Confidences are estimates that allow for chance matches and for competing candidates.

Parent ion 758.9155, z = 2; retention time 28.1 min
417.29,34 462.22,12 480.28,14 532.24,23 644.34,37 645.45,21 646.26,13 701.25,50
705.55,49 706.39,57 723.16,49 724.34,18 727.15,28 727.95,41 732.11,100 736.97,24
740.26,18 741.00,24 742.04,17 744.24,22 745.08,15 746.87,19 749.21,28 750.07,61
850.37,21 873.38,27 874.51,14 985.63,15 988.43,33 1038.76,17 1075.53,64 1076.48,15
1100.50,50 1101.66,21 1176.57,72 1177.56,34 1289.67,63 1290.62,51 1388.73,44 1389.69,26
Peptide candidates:
1) KVITSDEVLDLER | 99%
Precursor error: +1.3 ppm; Cleavages seen: 8 of 12; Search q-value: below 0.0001; From protein: Dihydrolipoyl dehydrogenase (lpdA, A0AAC9QSL9); Organism: Eubacterium limosum; Neutral mass: 1515.816 Da; Order taken from the database: E7-L9, L11-R13
Explained peaks:
417.29,34(y(3)) 462.22,12(?) 480.28,14(?) 532.24,23(y(4)) 644.34,37(b(6)) 645.45,21(?) 646.26,13(?) 701.25,50(?)
705.55,49(?) 706.39,57(?) 723.16,49(?) 724.34,18(?) 727.15,28(?) 727.95,41(?) 732.11,100(?) 736.97,24(?)
740.26,18(?) 741.00,24(?) 742.04,17(?) 744.24,22(?) 745.08,15(?) 746.87,19(?) 749.21,28(?) 750.07,61(prec-H2O++)
850.37,21(?) 873.38,27(y(7)) 874.51,14(y(7) M+1) 985.63,15(b(9)) 988.43,33(y(8)) 1038.76,17(?) 1075.53,64(y(9)) 1076.48,15(y(9) M+1)
1100.50,50(b(10)) 1101.66,21(b(10) M+1) 1176.57,72(y(10)) 1177.56,34(y(10) M+1) 1289.67,63(y(11)) 1290.62,51(y(11) M+1) 1388.73,44(y(12)) 1389.69,26(y(12) M+1)

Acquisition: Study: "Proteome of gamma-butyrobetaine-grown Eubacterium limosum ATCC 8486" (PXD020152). Organism: Eubacterium limosum. The enzyme used for digestion was trypsin. Note that the instrument was Orbitrap Fusion. MS2 resolution: low (0.5 m/z tolerance).